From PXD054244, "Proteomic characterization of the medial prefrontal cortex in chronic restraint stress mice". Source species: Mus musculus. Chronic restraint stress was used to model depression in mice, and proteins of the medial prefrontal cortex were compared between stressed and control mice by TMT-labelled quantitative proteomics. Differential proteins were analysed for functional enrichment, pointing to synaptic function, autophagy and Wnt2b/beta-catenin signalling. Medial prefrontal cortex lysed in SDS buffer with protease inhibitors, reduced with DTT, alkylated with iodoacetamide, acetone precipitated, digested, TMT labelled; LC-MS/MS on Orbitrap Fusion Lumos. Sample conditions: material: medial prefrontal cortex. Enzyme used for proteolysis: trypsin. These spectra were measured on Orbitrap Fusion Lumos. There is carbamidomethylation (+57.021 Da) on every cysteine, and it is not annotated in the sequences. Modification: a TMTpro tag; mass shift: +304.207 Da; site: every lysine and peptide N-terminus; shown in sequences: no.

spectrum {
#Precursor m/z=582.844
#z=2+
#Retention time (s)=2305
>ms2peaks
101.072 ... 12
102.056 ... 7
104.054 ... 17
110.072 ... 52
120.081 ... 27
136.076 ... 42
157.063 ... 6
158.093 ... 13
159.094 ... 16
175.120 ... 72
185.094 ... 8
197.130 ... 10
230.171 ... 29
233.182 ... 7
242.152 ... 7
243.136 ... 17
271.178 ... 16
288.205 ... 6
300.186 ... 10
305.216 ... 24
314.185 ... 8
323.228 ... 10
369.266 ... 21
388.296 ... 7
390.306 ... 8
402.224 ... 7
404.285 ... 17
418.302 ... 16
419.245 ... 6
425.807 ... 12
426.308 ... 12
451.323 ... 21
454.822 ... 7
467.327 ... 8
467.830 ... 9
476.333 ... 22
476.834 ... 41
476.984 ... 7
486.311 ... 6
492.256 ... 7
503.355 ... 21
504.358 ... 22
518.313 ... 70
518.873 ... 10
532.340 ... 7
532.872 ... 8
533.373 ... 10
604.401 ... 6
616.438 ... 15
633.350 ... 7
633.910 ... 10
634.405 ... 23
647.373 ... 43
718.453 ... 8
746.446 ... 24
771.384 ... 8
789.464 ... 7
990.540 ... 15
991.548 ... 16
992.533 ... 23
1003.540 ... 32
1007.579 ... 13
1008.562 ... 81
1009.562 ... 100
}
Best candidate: LNDVMLR [very strong]
Modifications: only the fixed ones
Elemental formula: C44[13C]7H90N12[15N]2O14S
Calculated mass: 1163.6657 Da
Bond coverage: 6 of 6
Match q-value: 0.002
Organism: Mus musculus
Neutral mass: 1163.673 Da
Fragment ions: y1 175.120, y4 518.313, b3 647.373, tag ion 305.216, b4 746.446, a2 504.358, imm M 104.054, b1 418.302, y2-NH3 271.178, y1-NH3 158.093, a1 390.306, b2 532.340, y5 633.350, y3-NH3 402.224, y2 288.205, y3 419.245